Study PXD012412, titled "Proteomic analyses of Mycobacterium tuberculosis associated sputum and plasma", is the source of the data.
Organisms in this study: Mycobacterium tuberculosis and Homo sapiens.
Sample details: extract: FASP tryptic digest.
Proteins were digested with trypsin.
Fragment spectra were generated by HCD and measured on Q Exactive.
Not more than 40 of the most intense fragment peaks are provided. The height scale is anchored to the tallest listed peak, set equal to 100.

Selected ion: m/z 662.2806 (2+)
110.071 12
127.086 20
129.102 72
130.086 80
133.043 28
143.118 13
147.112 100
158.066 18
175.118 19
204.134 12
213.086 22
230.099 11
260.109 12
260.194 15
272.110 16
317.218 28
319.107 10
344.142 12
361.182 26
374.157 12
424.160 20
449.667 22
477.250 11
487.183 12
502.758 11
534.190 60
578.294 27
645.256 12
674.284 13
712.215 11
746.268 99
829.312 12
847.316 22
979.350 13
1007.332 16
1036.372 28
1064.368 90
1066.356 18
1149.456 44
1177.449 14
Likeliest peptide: [+57.0215]-RC[+57.0215]C[+57.0215]PDTC[+57.0215]GIK
Confidence in the match: high
Other candidates: nothing close
Mods: carbamidomethylation on the N-terminus, carbamidomethylation on C2, carbamidomethylation on C3 and carbamidomethylation on C7 | Source protein: Antileukoproteinase (SLPI, P03973) | Residues: 62-71 | Stretches of unproven order: R1-C2, P4-D5
Ions assigned:
110.071 12 "n/a"
127.086 20 "n/a"
129.102 72 "y1-H2O"
130.086 80 "y1-NH3"
133.043 28 "imm. C(cam)"
143.118 13 "n/a"
147.112 100 "y1"
158.066 18 "n/a"
175.118 19 "n/a"
204.134 12 "n/a"
213.086 22 "int(PD)"
230.099 11 "n/a"
260.109 12 "n/a"
260.194 15 "y2"
272.110 16 "n/a"
317.218 28 "y3"
319.107 10 "int(TC[+57.0215]G)"
344.142 12 "n/a"
361.182 26 "n/a"
374.157 12 "b2"
424.160 20 "b6++"
449.667 22 "n/a"
477.250 11 "y4"
487.183 12 "n/a"
502.758 11 "n/a"
534.190 60 "b3"
578.294 27 "y5"
645.256 12 "n/a"
674.284 13 "n/a"
712.215 11 "n/a"
746.268 99 "b5"
829.312 12 "b6-H2O"
847.316 22 "b6"
979.350 13 "n/a"
1007.332 16 "n/a"
1036.372 28 "a8"
1064.368 90 "b8"
1066.356 18 "n/a"
1149.456 44 "a9"
1177.449 14 "b9"